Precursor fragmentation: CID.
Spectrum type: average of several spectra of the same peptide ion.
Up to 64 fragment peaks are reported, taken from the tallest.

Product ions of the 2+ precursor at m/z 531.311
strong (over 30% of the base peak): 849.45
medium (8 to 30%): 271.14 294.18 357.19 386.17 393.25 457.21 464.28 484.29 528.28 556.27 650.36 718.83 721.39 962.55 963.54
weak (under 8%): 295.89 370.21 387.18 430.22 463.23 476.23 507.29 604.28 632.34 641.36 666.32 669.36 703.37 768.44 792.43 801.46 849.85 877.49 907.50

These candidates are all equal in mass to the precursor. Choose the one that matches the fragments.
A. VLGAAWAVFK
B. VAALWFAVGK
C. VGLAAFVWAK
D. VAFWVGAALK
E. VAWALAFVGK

The answer is VLGAAWAVFK, option A. b and y ions matched: 10 for A, 1 for B, 4 for C, 1 for D and 2 for E.

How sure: 0.99
Identified fragments: 294.18 y2, 357.19 int(WAV), 393.25 y3, 464.28 y4, 641.36 a7, 650.36 y5, 669.36 b7, 721.39 y6, 768.44 b8, 792.43 y7, 849.45 y8, 962.55 y9